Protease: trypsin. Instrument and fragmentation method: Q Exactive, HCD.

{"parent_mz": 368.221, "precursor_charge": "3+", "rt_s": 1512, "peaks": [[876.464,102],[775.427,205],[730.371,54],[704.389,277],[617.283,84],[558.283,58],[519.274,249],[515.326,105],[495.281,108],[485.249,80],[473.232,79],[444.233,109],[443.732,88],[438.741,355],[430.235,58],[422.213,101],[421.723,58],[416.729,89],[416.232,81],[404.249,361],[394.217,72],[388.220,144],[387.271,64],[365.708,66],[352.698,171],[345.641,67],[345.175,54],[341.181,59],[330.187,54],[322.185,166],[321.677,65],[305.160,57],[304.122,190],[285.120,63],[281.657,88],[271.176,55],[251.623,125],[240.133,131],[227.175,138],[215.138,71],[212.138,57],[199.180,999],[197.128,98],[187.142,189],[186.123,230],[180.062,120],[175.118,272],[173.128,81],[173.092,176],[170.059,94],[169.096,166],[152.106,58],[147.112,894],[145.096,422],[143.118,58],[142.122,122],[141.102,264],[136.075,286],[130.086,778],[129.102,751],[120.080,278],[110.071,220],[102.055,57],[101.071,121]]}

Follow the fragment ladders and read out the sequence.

Neutral precursor mass: 1101.641 Da, from m/z 368.221 at charge 3+.

y ions in order from the C-terminus, measured from water plus a proton (19.018):
y1 147.112: +128.094 = K
y(n) 404.249: +257.137 = perhaps E + K, or R + T (order unknown)
y(n) 519.274: +115.025 = D
y(n) 704.389: +185.115 = K(+57.02)
y(n) 775.427: +71.038 = A
y(n) 876.464: +101.037 = T
Subtract the last y ion from the whole peptide (MH+): 226.18 = possibly L/I + L/I

Sequence with mass gaps: (226.18 Da)TAK[Carbamidomethyl]D(257.137 Da)K.

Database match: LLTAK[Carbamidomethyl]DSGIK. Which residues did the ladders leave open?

226.18 = LL (calculated 226.168)
257.137 = SGI (calculated 257.138)
Peptide mass: 1101.639 Da (calculated).

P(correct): 0.90
Labelled peaks: a2 = 199.180, y1 = 147.112, y1-NH3 = 130.086, y1-H2O = 129.102, int(TA-CO) = 145.096, y4 = 404.249, y8 2+ = 438.741, y6 = 704.389, y5 = 519.274, y7 = 775.427, int(LT-CO) = 187.142, int(TA) = 173.092, y6 2+ = 352.698, y7 2+ = 388.220, b2 = 227.175, y9 2+ = 495.281, y8 = 876.464, int(LT-H2O) = 197.128, int(TAK[Carbamidomethyl]D) = 473.232, int(LT) = 215.138